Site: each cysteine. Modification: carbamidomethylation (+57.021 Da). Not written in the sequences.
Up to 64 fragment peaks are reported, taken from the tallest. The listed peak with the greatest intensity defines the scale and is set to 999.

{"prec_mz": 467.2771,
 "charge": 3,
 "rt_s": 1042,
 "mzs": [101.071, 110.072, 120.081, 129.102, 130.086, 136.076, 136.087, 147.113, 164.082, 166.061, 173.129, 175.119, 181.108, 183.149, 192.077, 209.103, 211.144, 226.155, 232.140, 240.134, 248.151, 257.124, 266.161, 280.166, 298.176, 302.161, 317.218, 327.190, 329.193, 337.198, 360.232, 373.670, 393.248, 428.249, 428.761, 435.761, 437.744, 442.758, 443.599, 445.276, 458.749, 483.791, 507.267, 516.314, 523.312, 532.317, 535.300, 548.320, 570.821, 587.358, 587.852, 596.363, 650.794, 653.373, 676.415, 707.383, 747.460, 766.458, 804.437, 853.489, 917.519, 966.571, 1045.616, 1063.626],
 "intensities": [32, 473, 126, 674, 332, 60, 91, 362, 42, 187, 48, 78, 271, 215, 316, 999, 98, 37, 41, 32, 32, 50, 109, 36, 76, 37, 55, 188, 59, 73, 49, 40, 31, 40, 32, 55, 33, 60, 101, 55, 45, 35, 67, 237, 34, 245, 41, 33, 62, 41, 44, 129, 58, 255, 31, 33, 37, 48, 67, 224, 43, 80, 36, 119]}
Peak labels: y1+ +K (147.113), y3+ +GI (317.218), y4+ +Q (445.276), y5+ +A (516.314), y6+ +H (653.373), y6++ (327.190), y7+ +I (766.458), y8+ +S (853.489), y9+ +L (966.571), y9++ (483.791), y10+ +P (1063.626), y10++ (532.317), y11++ +K (596.363), y12+++ +H (443.599), b2+ +AH (209.103), b3+ +K (337.198), b8++ (442.758), b11++ +AQG (570.821), y1-H2O+ (129.102), y1-NH3+ (130.086), y4-NH3+ (428.249), y10-H2O+ (1045.616), y10-H2O++ (523.312), y11-H2O++ (587.358), y11-NH3++ (587.852), a2+ (181.108), internal PL-CO (183.149), internal PL (211.144), internal KP (226.155), internal AQG (257.124), internal HK (266.161), internal PLS-H2O (280.166), internal PLS (298.176), internal PLSIH (548.320), imm. Q (101.071), imm. H (110.072)
Sequence: AHKPLSIHAQGIK (0.99)
Mass error: -0.1 ppm; Explained intensity: 77%; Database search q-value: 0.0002; Measured neutral mass: 1398.809 Da; Order not shown by the fragments: none

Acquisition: Protein cleavage by trypsin. Instrument used: Q Exactive HF-X.